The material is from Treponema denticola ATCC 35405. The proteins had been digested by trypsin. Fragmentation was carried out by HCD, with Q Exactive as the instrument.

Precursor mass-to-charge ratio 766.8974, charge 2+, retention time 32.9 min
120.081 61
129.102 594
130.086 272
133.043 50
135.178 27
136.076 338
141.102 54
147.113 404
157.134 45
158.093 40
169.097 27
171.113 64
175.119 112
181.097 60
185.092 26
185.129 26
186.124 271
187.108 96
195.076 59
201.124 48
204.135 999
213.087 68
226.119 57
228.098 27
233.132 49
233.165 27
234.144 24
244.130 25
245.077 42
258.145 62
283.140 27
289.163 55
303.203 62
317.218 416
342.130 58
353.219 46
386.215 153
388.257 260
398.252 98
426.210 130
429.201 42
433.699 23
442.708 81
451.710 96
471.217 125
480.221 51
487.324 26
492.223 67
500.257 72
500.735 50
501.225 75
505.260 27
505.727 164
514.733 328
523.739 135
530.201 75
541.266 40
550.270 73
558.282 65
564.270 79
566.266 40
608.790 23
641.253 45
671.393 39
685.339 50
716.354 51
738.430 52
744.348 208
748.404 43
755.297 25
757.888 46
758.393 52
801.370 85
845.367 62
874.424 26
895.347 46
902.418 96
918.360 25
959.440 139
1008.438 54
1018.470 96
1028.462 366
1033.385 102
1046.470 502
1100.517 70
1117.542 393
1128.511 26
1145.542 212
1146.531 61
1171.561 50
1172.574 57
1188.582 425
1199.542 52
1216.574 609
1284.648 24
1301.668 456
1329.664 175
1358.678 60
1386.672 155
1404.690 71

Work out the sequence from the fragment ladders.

The precursor sits at m/z 766.8974 with charge 2+, so the neutral mass is 1531.780 Da.

y ions read from the C-terminal end; the starting point is water plus a proton (19.018):
y1 147.113: +128.095 = K
y2 204.135: +57.022 = G
y3 317.218: +113.083 = L/I
y4 388.257: +71.039 = A
y5 487.324: +99.067 = V
From: last y ion; to: whole peptide (MH+); difference: 1045.46 = a gap, left open

b series | from N-terminus | start H+ (1.007):
b(n) 398.252: +397.245 = a gap, left open
b(n) 558.282: +160.030 = C(+57.02)
b(n) 744.348: +186.066 = a gap that may be W, or A + D, or E + G (this step gives no order)
b(n) 801.370: +57.022 = G
b(n) 902.418: +101.048 = T
b(n) 959.440: +57.022 = G
b(n) 1046.470: +87.030 = S
b(n) 1145.542: +99.072 = V
b(n) 1216.574: +71.032 = A
b(n) 1329.664: +113.090 = L/I
b(n) 1386.672: +57.008 = G
What is left from the last b ion to MH+ less water: 128.10 = K

Reading, N- to C-terminus: [397.245]C(+57.02)[186.066]GTGSVALGK (unresolved stretches are given as masses). L stands for leucine or isoleucine, which have the same mass.

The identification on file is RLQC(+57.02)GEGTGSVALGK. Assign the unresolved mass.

397.245 = RLQ (calculated 397.244)
186.066 = GE (calculated 186.064)
Calculated mass 1531.778 Da; observed 1531.780 Da.

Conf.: secure
Fragment assignments: 129.102 [y1-18] | 130.086 [y1-17] | 133.043 [immonium C(cam)] | 147.113 [y1] | 157.134 [int. AL-28] | 171.113 [int. VA] | 185.129 [int. AL] | 186.124 [y2-18] | 187.108 [y2-17] | 204.135 [y2] | 226.119 [int. GSV-18] | 244.130 [int. GSV] | 258.145 [int. SVA] | 317.218 [y3] | 388.257 [y4] | 398.252 [b3] | 442.708 [b8-18^2] | 451.710 [b8^2] | 471.217 [b9-18^2] | 480.221 [b9^2] | 487.324 [y5] | 514.733 [b10-18^2] | 523.739 [b10^2] | 558.282 [b4] | 564.270 [b11-18^2] | 608.790 [b12^2] | 685.339 [b14-17^2] | 716.354 [a6] | 744.348 [b6] | 757.888 [prec-18^2] | 758.393 [prec-18^2 isotope] | 801.370 [b7] | 874.424 [a8] | 902.418 [b8] | 959.440 [b9] | 1018.470 [a10] | 1028.462 [b10-18] | 1046.470 [b10] | 1117.542 [y12-18] | 1128.511 [b11-17] | 1145.542 [b11] | 1188.582 [a12] | 1199.542 [b12-17] | 1216.574 [b12] | 1301.668 [a13] | 1329.664 [b13] | 1358.678 [y14-18] | 1386.672 [b14]